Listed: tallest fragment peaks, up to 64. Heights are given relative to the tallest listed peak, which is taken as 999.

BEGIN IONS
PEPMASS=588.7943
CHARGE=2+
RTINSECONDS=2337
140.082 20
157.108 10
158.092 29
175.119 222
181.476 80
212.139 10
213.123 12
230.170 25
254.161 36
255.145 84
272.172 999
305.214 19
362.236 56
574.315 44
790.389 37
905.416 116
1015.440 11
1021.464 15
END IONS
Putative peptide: (tmtpro)-GPDTDDPR (confidence 0.99)
Mods: a TMTpro tag on the N-terminus
Elemental formula: C42[13C]7H78N12[15N]2O19
Calculated mass: 1175.5743 Da
Matched intensity: 91%
Backbone bonds with an ion: 5 of 7
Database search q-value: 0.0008
Neutral mass: 1175.574 Da
Peaks accounted for: y1-H2O (157.108); y1-NH3 (158.092); y1 (175.119); y2-H2O (254.161); y2-NH3 (255.145); y2 (272.172); intact tag (305.214); b1 (362.236); b3 (574.315); b5 (790.389); b6 (905.416)

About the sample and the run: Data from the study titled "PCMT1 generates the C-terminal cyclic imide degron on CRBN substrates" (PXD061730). The study's record names Homo sapiens and Mus musculus. Urea lysis, reduction and alkylation, methanol-chloroform precipitation, Lys-C/trypsin digestion, TMTpro 16-plex labelling, high-pH reverse-phase fractionation into 20 pooled fractions, LC-MS/MS on an Orbitrap Eclipse. Recorded for this sample: run type: fraction series; material: hippocampus; tmt channels: wild type and Crbn knockout mice (4 each); fraction: 14. Proteolysis was carried out with trypsin. Which instrument and fragmentation? Orbitrap Eclipse and HCD.